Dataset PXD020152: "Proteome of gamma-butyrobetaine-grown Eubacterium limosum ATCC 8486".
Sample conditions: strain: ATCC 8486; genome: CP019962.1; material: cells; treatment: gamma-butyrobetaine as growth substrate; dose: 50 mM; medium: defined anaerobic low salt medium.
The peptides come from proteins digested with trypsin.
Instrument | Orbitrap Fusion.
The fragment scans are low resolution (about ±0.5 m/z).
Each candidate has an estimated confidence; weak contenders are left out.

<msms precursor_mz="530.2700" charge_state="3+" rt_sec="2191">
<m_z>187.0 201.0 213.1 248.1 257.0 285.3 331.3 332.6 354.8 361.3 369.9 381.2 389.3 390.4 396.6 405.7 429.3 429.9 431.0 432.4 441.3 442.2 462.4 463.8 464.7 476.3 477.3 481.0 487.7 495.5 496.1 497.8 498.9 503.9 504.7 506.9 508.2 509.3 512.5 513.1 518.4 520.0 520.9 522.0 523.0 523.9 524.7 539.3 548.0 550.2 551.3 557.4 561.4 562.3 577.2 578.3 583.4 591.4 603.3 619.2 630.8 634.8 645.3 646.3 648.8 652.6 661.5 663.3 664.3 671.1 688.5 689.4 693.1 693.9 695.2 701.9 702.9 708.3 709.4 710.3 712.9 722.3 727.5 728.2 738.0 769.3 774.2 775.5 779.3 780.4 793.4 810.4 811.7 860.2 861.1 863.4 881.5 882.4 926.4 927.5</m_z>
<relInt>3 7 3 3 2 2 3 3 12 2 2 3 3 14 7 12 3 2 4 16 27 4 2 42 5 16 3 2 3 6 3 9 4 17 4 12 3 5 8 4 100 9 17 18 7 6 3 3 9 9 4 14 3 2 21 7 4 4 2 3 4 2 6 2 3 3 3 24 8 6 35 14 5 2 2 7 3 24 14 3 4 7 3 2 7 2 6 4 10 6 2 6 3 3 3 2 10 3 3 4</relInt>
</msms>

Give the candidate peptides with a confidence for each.
1. ADTYVIFAMTDITK, probability 0.99

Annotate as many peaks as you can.
187.0 -> b2; 248.1 -> y2; 354.8 -> y6²⁺; 361.3 -> y3; 390.4 -> y7²⁺; 405.7 -> b7²⁺; 432.4 -> b8-H2O²⁺; 441.3 -> b8²⁺; 463.8 -> y8²⁺; 476.3 -> y4; 477.3 -> y4 iso1; 497.8 -> b9-H2O²⁺; 506.9 -> b9²⁺; 550.2 -> b5; 551.3 -> b5 iso1; 557.4 -> b10²⁺; 577.2 -> y5; 578.3 -> y5 iso1; 645.3 -> b6-H2O; 646.3 -> b6-H2O iso1; 663.3 -> b6; 664.3 -> b6 iso1; 708.3 -> y6; 709.4 -> y6 iso1; 779.3 -> y7; 780.4 -> y7 iso1; 810.4 -> b7; 881.5 -> b8; 882.4 -> b8 iso1; 926.4 -> y8

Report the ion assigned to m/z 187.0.
The signal at m/z 187.0 corresponds to b2, namely the first 2 residues (AD), charge 1+.

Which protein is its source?
Acyl-CoA dehydrogenase (acdA_1, A0A6N2YP58), residues 562 to 575 (other genes whose proteins hold it: 2).

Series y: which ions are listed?
y2, y3, y4, y5, y6, y7 and y8.